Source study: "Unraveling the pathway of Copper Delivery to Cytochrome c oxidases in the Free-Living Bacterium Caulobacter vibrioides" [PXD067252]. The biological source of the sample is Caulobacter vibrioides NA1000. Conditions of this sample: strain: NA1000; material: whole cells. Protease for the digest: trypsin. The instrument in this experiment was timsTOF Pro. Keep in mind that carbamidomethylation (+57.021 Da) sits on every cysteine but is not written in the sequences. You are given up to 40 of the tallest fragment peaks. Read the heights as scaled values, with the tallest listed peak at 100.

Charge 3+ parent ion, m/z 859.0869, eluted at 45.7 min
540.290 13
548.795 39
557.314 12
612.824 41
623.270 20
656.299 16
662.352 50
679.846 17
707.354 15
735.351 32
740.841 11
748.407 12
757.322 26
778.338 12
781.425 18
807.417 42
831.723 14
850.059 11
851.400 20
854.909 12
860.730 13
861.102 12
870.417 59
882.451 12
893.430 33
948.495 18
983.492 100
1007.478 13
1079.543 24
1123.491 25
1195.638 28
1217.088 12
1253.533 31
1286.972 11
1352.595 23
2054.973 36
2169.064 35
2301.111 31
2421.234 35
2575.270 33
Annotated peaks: {"540.290": "b10-NH3^2", "548.795": "b10^2", "612.824": "b11^2", "662.352": "b12^2", "757.322": "b7", "870.417": "b8", "983.492": "b9", "1079.543": "b10-NH3"}
Peptide call: AHGDVYNILLQVMDNGTLTDSNGK (0.90)
Mods: none
Theoretical neutral mass: 2574.2384 Da
Precursor mass error: +0.2 ppm
Protein: ATP-dependent clp protease ATP-binding subunit ClpA (clpA, A0A0H3C9D6)
Protein positions: 581-604
Neutral mass: 2574.239 Da
Order not shown by the fragments: A1-N7, M13-K24